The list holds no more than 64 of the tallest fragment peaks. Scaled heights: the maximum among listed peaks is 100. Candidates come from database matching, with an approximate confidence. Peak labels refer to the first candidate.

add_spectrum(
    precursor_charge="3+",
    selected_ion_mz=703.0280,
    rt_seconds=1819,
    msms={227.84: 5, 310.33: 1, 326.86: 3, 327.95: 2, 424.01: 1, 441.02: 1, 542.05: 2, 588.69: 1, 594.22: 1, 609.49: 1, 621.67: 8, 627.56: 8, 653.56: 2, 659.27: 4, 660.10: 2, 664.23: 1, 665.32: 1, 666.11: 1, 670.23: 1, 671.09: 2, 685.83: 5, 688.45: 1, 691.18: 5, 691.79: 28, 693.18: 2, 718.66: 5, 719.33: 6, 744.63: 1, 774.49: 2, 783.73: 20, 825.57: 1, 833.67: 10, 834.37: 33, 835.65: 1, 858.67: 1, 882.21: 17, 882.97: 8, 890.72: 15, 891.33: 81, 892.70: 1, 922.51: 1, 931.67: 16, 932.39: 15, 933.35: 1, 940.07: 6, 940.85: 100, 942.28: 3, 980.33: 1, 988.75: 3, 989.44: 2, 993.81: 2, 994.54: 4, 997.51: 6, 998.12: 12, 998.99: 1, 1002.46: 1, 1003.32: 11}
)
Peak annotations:
621.67 → y(16)-H2O+++ or y(16)-NH3+++
627.56 → y(16)+++
719.33 → y(12)++
783.73 → y(13)++
834.37 → y(14)++
882.21 → y(15)-H2O++
891.33 → y(15)++
931.67 → y(16)-H2O++
940.85 → y(16)++
942.28 → b(8)-NH3
997.51 → y(17)++
Putative IDs:
- INVNTEC[Carbamidomethyl]QQVFTAAVREK, probability 90%
PTMs: carbamidomethylation on C7; Monoisotopic mass: 2106.0528 Da; Intensity explained: 62%; Cleavages seen: 6 of 17; Precursor neutral mass: 2106.062 Da; Stretches of unproven order: C7-K18

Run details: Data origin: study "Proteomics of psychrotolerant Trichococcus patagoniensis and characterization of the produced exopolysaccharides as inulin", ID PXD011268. Sampled organism(s): Trichococcus patagoniensis. Sample conditions: strain: DSM 18806T; material: cells; treatment: growth at 30 °C; extract: French press lysate, in-gel tryptic digest; fraction: gel slice c. The peptides result from digestion with trypsin. Data were collected with CID fragmentation on LTQ Orbitrap. Low-resolution MS/MS; allow 0.5 m/z on fragment masses.